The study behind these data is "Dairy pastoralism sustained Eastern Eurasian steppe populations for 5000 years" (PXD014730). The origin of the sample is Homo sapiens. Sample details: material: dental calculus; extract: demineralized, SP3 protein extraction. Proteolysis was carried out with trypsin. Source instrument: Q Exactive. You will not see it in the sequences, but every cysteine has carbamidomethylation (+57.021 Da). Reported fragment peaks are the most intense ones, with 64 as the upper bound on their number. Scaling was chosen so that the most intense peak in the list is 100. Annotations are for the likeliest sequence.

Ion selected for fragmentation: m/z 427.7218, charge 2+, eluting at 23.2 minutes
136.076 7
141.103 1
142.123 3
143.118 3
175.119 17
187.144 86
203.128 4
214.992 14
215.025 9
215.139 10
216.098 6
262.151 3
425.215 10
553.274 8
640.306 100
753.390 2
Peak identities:
175.119  y1
262.151  y2
425.215  y3
553.274  y4
640.306  y5
753.390  y6
215.139  b2
187.144  a2
216.098  internal SQ
136.076  imm Y
Match: TLSQYSR (99%)
Modified residues: none
Theoretical neutral mass: 853.4294 Da
Organism: Homo sapiens
Stretches of unproven order: none